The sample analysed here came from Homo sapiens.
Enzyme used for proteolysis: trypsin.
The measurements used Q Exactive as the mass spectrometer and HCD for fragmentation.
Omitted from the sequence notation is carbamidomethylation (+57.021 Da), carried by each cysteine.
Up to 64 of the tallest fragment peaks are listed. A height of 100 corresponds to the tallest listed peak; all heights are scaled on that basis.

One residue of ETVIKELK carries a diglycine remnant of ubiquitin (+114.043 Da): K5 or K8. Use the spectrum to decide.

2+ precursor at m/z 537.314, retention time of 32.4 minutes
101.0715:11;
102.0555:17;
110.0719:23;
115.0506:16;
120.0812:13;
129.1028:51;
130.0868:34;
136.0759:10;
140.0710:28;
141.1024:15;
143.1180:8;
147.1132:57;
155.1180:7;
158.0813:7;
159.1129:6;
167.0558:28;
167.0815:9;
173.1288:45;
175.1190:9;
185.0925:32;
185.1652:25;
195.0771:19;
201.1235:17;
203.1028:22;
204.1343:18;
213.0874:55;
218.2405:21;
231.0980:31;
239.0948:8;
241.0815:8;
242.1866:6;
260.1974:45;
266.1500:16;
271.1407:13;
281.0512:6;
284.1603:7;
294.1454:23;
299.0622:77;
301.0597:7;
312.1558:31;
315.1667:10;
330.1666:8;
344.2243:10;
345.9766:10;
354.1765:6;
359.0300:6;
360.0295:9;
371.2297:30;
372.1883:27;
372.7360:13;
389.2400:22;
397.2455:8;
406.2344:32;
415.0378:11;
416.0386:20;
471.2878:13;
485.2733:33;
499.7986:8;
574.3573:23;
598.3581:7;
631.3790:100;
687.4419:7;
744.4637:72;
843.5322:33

The fragment evidence, y1 at 147.1132, y2 at 260.1974 and y3 at 389.2400, agrees with K5 but not with K8. Position of the modification: K5. Written out: ETVIK[GG]ELK.

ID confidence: 0.99
Peak identities: 102.0555 -> a1, 129.1028 -> y1-H2O, 130.0868 -> y1-NH3, 147.1132 -> y1, 173.1288 -> int. TV-CO, 201.1235 -> int. TV, 203.1028 -> a2, 213.0874 -> b2-H2O, 231.0980 -> b2, 242.1866 -> y2-H2O, 260.1974 -> y2, 312.1558 -> b3-H2O, 330.1666 -> b3, 354.1765 -> int. K[GG]E-H2O, 371.2297 -> y3-H2O, 372.1883 -> int. K[GG]E, 372.7360 -> y5^2, 389.2400 -> y3, 485.2733 -> int. IK[GG]E, 598.3581 -> int. IK[GG]EL, 631.3790 -> y4, 744.4637 -> y5, 843.5322 -> y6